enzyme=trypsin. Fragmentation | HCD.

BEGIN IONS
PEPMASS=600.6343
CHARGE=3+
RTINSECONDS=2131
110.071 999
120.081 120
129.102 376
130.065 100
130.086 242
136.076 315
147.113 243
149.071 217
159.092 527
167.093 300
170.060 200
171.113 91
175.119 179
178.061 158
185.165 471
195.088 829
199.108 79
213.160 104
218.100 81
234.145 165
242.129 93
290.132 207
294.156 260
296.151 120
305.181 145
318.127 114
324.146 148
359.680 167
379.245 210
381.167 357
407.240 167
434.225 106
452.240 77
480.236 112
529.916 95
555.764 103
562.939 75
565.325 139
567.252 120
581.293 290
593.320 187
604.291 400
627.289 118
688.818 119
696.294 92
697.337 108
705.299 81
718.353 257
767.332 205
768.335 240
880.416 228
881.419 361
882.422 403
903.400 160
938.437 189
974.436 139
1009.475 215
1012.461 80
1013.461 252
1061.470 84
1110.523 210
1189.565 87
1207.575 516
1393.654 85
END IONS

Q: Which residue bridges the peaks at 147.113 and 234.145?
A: Difference 87.032, in line with serine (S) (residue mass 87.032).

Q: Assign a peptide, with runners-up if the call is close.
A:
1. IVGHWPTAGYHFEASK [very strong, 99%]

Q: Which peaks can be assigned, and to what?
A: 110.071 imm(H), 120.081 imm(F), 129.102 y1-H2O, 130.086 y1-NH3, 136.076 imm(Y), 147.113 y1, 159.092 imm(W), 167.093 internal-GH-CO, 171.113 internal-PT-CO, 185.165 a2, 195.088 internal-GH, 199.108 internal-PT, 213.160 b2, 234.145 y2, 294.156 internal-VGH, 296.151 internal-HW-CO, 305.181 y3, 324.146 internal-HW, 359.680 y6^2, 379.245 a4, 381.167 internal-GHW, 407.240 b4, 434.225 y4, 480.236 internal-VGHW, 529.916 y14^3, 555.764 y10^2, 562.939 y15^3, 565.325 a5, 581.293 y5, 593.320 b5, 604.291 y11^2, 627.289 internal-PTAGYH, 688.818 y12-NH3^2, 697.337 y12^2, 718.353 y6, 881.419 y7, 882.422 y7 isotope, 938.437 y8, 1009.475 y9, 1110.523 y10, 1189.565 y11-H2O, 1207.575 y11, 1393.654 y12